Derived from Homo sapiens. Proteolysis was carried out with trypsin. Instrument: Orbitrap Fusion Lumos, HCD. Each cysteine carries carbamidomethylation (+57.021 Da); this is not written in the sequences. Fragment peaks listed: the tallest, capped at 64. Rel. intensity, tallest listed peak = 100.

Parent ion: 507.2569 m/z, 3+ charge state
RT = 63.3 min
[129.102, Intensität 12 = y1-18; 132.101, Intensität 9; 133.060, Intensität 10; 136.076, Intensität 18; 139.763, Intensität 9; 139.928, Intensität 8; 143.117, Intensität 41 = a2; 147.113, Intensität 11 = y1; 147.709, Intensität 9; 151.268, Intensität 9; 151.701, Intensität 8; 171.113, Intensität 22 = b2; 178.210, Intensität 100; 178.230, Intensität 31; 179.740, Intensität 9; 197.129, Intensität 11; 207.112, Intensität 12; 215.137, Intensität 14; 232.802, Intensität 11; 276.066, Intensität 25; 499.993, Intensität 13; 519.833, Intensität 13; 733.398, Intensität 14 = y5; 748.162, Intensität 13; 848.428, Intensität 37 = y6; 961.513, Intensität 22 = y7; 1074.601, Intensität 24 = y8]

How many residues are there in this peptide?
Peptide length = 12 residues.

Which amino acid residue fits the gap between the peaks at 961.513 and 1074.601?
The two peaks differ by 113.088; this matches leucine or isoleucine (L/I), residue mass 113.084.

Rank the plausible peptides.
AVDCLLDSK[GG]WAK
Probability: 98%
Other candidates: none close

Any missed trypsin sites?
None were missed.

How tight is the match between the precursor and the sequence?
Calculation gives m/z 507.2573, hence an error of -0.8 ppm.

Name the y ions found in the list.
y1, y5, y6, y7 and y8.